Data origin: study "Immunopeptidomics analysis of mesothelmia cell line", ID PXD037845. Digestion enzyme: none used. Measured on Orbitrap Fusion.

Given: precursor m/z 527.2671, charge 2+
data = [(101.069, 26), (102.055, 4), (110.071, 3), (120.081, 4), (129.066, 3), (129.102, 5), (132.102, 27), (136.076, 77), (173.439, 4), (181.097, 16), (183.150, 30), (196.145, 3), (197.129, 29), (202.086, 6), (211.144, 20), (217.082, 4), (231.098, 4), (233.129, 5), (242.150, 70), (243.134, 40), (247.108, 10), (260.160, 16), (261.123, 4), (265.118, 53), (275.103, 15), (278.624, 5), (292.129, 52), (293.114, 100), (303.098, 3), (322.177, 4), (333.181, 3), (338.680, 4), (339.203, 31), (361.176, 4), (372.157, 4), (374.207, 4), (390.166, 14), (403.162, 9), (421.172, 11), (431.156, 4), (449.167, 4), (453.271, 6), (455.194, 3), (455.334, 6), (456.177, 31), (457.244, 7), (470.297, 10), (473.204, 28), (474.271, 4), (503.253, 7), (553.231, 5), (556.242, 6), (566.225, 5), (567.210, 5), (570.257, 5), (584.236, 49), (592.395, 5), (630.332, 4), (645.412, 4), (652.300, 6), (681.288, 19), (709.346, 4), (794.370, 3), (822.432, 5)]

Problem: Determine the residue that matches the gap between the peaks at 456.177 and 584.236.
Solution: The match is glutamine (Q): gap 128.059, residue mass 128.059.

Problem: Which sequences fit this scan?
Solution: YEYQPLQI (prob. 99%)

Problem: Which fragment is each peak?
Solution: y1 132.102, y2 260.160, y4 470.297, b2 293.114, b3 456.177, b4 584.236, b5 681.288, b6 794.370, y2-H2O 242.150, y2-NH3 243.134, y4-NH3 453.271, b2-H2O 275.103, b4-H2O 566.225, b4-NH3 567.210, a2 265.118, a4 556.242, int(PL-CO) 183.150, int(PL) 211.144, int(YQ) 292.129, int(QPL) 339.203, int(EYQ-H2O) 403.162, int(EYQ) 421.172, Imm-E 102.055, Imm-Y 136.076